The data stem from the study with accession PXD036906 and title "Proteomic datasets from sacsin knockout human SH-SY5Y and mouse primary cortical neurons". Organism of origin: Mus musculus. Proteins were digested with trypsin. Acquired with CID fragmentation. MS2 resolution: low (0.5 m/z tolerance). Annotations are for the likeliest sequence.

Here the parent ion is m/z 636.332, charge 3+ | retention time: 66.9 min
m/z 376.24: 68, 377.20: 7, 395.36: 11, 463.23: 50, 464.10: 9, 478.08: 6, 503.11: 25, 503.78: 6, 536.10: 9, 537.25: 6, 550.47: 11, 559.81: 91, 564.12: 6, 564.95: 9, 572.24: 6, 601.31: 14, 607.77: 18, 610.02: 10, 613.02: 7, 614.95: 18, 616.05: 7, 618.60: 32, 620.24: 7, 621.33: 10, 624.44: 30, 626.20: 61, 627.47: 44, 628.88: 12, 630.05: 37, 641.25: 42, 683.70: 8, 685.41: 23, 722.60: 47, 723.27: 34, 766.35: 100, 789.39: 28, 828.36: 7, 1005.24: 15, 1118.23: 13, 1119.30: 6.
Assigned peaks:
m/z 376.24: y1 +K(+229.16)
m/z 463.23: y2 +S
m/z 626.20: y3 +Y
m/z 789.39: y4 +Y
m/z 395.36: y4++
m/z 1005.24: b7
m/z 503.11: b7++
m/z 1118.23: b8 +L
m/z 559.81: b8++
m/z 641.25: b9++ +Y
m/z 722.60: b10++ +Y
m/z 766.35: b11++ +S
m/z 478.08: a2
m/z 377.20: y1 isotope
m/z 464.10: y2 isotope
m/z 1119.30: b8 isotope
Peptide matches: {"(+229.16)-EFSPEEGLYYSK(+229.16)": 0.90}
Modified residues: a TMT 6/10/11-plex tag on the N-terminus and a TMT 6/10/11-plex tag on K12 | Intensity explained: 61% | Bond coverage: 5 of 11 | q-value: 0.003 | Precursor neutral mass: 1905.974 Da | Residues the ladder does not order: E1-G7